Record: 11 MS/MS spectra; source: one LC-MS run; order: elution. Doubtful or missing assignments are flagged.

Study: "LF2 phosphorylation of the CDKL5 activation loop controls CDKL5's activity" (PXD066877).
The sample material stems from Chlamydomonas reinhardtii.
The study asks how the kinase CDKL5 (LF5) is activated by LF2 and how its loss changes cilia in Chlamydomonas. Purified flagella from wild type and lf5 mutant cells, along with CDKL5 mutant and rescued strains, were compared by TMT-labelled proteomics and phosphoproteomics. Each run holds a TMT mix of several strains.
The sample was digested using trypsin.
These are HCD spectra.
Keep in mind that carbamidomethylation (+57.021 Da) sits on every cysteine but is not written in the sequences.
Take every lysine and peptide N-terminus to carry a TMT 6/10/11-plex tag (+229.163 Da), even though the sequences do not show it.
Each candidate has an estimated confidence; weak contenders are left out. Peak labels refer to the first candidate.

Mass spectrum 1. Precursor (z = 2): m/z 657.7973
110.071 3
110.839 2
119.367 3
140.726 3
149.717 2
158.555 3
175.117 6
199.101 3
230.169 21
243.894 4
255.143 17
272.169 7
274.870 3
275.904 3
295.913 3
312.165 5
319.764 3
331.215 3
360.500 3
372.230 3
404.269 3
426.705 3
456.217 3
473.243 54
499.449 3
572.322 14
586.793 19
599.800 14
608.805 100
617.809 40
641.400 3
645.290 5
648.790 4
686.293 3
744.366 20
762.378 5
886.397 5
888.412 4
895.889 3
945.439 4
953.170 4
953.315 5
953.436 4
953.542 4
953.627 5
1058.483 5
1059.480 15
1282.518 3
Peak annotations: y1+ (175.117); y2+ (272.169); y5+ (473.243); y7+ (645.290); b1+ (331.215); y2-NH3+ (255.143); y3-NH3+ (312.165); y5-NH3+ (456.217); y10-H3PO4+ (886.397); b4-H3PO4+ (572.322); b6-H3PO4+ (744.366); b8-H3PO4+ (888.412); b9-H3PO4+ (945.439); a2+ (404.269); prec-H3PO4++ (608.805); prec-H2O++ (648.790); tag ion (230.169)
Best match: TTGT[Phospho]GDGSGPR
Chance of being right: 70%
Not ruled out: TT[Phospho]GTGDGSGPR - 30%

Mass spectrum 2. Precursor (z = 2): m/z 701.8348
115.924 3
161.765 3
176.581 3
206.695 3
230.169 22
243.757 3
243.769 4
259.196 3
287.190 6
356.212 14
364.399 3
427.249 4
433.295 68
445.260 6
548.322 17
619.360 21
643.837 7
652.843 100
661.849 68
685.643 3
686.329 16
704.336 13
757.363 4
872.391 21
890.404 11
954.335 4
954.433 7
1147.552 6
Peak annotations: y2+ (433.295); y3+ (548.322); y4+ (619.360); b1+ (287.190); b3+ (445.260); b2-H2O+ (356.212); b3-H2O+ (427.249); b6-H3PO4+ (686.329); b7-H3PO4+ (757.363); b8-H3PO4+ (872.391); a1+ (259.196); prec-H3PO4++ (652.843); tag ion (230.169)
Best match: GSAS[Phospho]GDADGK
Chance of being right: 60%
Not ruled out: GS[Phospho]ASGDADGK - 40%

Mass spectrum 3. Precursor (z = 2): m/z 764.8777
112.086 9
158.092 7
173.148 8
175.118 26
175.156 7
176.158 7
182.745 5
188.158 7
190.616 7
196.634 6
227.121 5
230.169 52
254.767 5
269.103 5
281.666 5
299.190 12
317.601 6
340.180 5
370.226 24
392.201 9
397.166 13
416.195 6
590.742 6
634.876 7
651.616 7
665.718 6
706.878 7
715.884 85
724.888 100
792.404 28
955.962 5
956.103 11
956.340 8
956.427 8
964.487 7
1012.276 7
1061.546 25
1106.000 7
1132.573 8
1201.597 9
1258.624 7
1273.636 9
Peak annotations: y1+ (175.118); y8+ (792.404); y10+ (964.487); y11+ (1061.546); y12+ (1132.573); b1+ (397.166); y1-NH3+ (158.092); y3-NH3+ (392.201); b2-H3PO4+ (370.226); prec-H3PO4++ (715.884); immonium R-NH3 (112.086); tag ion (230.169)
Best match: S[Phospho]APATPASGAPHR
Chance of being right: 90%

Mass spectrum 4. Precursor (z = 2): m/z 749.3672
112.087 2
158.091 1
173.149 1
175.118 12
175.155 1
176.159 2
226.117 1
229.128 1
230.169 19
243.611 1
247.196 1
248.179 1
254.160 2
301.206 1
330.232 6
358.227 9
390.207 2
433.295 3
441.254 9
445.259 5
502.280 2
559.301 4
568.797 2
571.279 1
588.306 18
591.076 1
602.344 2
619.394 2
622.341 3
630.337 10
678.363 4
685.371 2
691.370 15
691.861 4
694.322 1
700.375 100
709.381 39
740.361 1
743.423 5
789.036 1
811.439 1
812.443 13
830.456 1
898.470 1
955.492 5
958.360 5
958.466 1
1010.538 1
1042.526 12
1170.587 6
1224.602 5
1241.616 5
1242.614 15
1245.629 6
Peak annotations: y1+ (175.118); y4+ (390.207); y6+ (588.306); b1+ (358.227); b2+ (445.259); b3+ (502.280); b4+ (559.301); b5+ (630.337); b6+ (743.423); y1-NH3+ (158.091); y2-NH3+ (229.128); y6-NH3+ (571.279); y10-H3PO4+ (898.470); y11-H3PO4+ (955.492); y12-H3PO4+ (1042.526); b7-H3PO4+ (812.443); b9-H3PO4+ (1010.538); a1+ (330.232); a5+ (602.344); prec-H3PO4++ (700.375); prec-H2O++ (740.361); immonium R-NH3 (112.087); tag ion (230.169)
Best match: QSGGAIS[Phospho]PTGSAR
Chance of being right: 99%

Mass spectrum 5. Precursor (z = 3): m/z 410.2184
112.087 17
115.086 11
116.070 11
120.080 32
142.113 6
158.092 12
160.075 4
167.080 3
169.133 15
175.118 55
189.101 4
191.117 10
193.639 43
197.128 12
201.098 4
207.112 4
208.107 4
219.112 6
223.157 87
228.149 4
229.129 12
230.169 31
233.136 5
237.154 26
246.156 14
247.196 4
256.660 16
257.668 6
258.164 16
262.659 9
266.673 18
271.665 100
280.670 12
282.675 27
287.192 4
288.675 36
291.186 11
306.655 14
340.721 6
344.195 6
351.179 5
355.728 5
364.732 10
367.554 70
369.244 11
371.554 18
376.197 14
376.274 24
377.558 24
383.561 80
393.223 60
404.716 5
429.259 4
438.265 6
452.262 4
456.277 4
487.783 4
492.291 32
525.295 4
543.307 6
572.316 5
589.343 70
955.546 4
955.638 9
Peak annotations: y1+ (175.118); y2+ (246.156); y3+ (393.223); y4+ (492.291); y5+ (589.343); b1++ (193.639); b2++ (237.154); y1-NH3+ (158.092); y2-NH3+ (229.129); y3-NH3+ (376.197); y5-NH3+ (572.316); b2-NH3+ (456.277); b2-H2O++ (228.149); b3-H3PO4++ (271.665); prec-H3PO4+++ (377.558); PV-CO internal (169.133); FA-CO internal (191.117); PV internal (197.128); FA internal (219.112); PVF internal (344.195); immonium R-NH3 (112.087); immonium F (120.080); tag ion (230.169)
Best match: RSS[Phospho]PVFAR
Chance of being right: 95%

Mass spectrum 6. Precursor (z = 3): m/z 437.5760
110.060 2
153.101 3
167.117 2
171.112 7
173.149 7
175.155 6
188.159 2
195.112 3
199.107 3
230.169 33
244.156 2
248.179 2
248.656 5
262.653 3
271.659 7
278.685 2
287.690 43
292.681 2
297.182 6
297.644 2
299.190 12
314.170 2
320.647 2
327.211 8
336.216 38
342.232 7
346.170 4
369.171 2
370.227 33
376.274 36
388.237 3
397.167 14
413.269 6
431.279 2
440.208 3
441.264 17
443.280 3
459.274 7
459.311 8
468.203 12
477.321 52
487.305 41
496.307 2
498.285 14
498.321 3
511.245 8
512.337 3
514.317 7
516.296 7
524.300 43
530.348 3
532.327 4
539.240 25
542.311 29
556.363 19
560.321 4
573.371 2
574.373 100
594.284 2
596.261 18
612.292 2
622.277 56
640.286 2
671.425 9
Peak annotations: y1+ (376.274); y2+ (477.321); y3+ (574.373); y3++ (287.690); y4+ (671.425); y4++ (336.216); b1+ (397.167); b2+ (468.203); b3+ (539.240); b4+ (640.286); y2-H2O+ (459.311); y3-H2O+ (556.363); y3-H2O++ (278.685); y4-H2O++ (327.211); b2-H3PO4+ (370.227); b3-H3PO4+ (441.264); b4-H3PO4+ (542.311); b4-H2O+ (622.277); a1+ (369.171); a2+ (440.208); a3+ (511.245); a4+ (612.292); PP-CO internal (167.117); TP-CO internal (171.112); PP internal (195.112); TP internal (199.107); tag ion (230.169)
Best match: S[Phospho]AATPPTK
Chance of being right: 99%

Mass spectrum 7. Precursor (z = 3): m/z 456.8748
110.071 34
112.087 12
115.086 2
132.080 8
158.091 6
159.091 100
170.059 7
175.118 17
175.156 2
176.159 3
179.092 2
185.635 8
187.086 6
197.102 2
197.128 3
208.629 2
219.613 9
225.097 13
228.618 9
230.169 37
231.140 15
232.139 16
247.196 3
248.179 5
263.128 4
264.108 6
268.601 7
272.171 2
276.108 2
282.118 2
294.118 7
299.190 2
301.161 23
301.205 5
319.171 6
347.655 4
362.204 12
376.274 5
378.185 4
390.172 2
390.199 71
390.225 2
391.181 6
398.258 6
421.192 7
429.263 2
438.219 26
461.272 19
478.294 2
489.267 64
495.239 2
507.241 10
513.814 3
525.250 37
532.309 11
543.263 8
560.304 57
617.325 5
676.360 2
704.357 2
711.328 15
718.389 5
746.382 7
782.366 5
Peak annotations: y1+ (175.118); y2+ (232.139); y4++ (268.601); y7+++ (294.118); b1+ (390.199); b2+ (489.267); b3+ (560.304); b4+ (746.382); y1-NH3+ (158.091); y3-H3PO4+ (301.161); y4-H3PO4+ (438.219); y4-H3PO4++ (219.613); y5-H3PO4+ (525.250); y5-H3PO4++ (263.128); y6-H3PO4+ (711.328); y7-H3PO4+ (782.366); a1+ (362.204); a2+ (461.272); a3+ (532.309); a4+ (718.389); SH-CO internal (197.102); SH internal (225.097); immonium H (110.071); immonium R-NH3 (112.087); immonium W (159.091); tag ion (230.169)
Best match: CVAWSHS[Phospho]GR
Chance of being right: 95%

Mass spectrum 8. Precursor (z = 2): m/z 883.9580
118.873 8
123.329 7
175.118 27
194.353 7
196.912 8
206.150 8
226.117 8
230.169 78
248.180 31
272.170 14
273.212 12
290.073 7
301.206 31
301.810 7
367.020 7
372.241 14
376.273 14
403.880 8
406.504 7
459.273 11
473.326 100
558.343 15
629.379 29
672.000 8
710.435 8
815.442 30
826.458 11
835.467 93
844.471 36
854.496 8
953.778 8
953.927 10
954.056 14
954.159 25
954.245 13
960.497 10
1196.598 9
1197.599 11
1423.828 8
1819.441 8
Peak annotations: y1+ (376.273); y2+ (473.326); b1+ (301.206); b2+ (372.241); b3+ (459.273); b4+ (558.343); b5+ (629.379); b7+ (815.442); y5-H3PO4+ (710.435); y7-H3PO4+ (854.496); b12-H3PO4+ (1196.598); a1+ (273.212); tag ion (230.169); b12-H3PO4+ iso1 (1197.599)
Best match: AASVAADSGPGT[Phospho]PK
Chance of being right: 85%
Not ruled out: AASVAADS[Phospho]GPGTPK - 10%

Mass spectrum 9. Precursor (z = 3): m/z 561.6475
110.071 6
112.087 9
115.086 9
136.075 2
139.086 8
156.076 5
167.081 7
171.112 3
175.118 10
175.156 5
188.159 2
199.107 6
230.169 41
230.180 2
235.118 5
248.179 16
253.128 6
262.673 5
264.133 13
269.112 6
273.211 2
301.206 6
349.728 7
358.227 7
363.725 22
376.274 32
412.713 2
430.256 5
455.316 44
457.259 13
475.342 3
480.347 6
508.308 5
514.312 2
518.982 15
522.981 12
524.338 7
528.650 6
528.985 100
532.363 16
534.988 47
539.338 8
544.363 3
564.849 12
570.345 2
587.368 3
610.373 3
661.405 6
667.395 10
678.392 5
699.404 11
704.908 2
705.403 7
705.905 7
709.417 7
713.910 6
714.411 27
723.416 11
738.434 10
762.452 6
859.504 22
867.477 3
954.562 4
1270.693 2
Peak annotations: y1+ (376.274); y2+ (475.342); y3+ (532.363); y4+ (661.405); y5+ (762.452); y6+ (859.504); y6++ (430.256); y7++ (508.308); y8++ (564.849); b1+ (301.206); b5++ (412.713); b3-H3PO4+ (457.259); b4-H3PO4+ (570.345); b5-H3PO4++ (363.725); a1+ (273.211); prec-H3PO4+++ (528.985); immonium R-NH3 (112.087); tag ion (230.169)
Best match: ASS[Phospho]LRPTEGVK
Chance of being right: 70%
Not ruled out: AS[Phospho]SLRPTEGVK - 30%

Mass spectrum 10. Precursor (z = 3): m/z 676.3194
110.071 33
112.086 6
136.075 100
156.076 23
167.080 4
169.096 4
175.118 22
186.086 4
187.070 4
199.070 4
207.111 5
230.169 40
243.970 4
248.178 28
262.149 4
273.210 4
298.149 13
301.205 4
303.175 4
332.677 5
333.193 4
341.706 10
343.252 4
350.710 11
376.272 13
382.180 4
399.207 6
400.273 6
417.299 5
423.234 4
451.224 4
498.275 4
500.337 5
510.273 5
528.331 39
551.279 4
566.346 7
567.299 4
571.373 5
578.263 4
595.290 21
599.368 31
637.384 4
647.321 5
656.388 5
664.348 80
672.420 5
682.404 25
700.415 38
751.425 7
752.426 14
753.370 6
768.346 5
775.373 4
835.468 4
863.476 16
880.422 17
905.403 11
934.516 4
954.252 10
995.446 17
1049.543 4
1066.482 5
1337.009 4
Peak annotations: y1+ (175.118); y2+ (262.149); y3+ (399.207); y4+ (498.275); b1+ (343.252); b2+ (400.273); b3+ (528.331); b4+ (599.368); b5+ (700.415); b6+ (863.476); b7+ (934.516); b8+ (1049.543); y3-NH3+ (382.180); y5-H3PO4+ (567.299); y6-H3PO4+ (664.348); y6-H3PO4++ (332.677); y8-H3PO4+ (880.422); y9-H3PO4+ (995.446); y10-H3PO4+ (1066.482); b5-H2O+ (682.404); a3+ (500.337); a4+ (571.373); a5+ (672.420); GQ internal (186.086); AD internal (187.070); immonium H (110.071); immonium R-NH3 (112.086); immonium Y (136.075); tag ion (230.169)
Best match: LGQATYADSEPS[Phospho]VHSR
Chance of being right: 99%

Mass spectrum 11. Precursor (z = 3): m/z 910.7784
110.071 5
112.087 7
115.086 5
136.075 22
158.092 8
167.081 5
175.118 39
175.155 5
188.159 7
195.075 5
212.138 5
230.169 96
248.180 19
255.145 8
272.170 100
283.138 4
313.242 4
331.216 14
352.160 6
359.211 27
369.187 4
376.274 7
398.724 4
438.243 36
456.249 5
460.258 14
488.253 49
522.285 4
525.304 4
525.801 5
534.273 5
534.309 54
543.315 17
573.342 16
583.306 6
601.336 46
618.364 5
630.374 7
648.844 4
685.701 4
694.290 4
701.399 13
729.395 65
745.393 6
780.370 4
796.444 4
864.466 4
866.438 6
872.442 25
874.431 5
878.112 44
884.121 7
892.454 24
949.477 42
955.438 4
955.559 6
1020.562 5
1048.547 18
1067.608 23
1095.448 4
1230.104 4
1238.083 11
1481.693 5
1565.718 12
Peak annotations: y1+ (175.118); y2+ (272.170); y11+ (1481.693); b1+ (359.211); b2+ (488.253); b3+ (601.336); b4+ (729.395); b5+ (892.454); b6+ (949.477); b7+ (1048.547); b12+ (1565.718); y1-NH3+ (158.092); y2-NH3+ (255.145); y4-H3PO4+ (438.243); y8-H3PO4+ (1067.608); y8-H3PO4++ (534.309); y10-H3PO4++ (648.844); a1+ (331.216); a2+ (460.258); a3+ (573.342); a4+ (701.399); a5+ (864.466); prec-H3PO4+++ (878.112); GTNK internal (630.374); immonium R-NH3 (112.087); immonium Y (136.075); tag ion (230.169)
Best match: EELQYGVSNSNDGTNKPS[Phospho]PR
Chance of being right: 90%
Not ruled out: EELQYGVSNSNDGT[Phospho]NKPSPR - 10%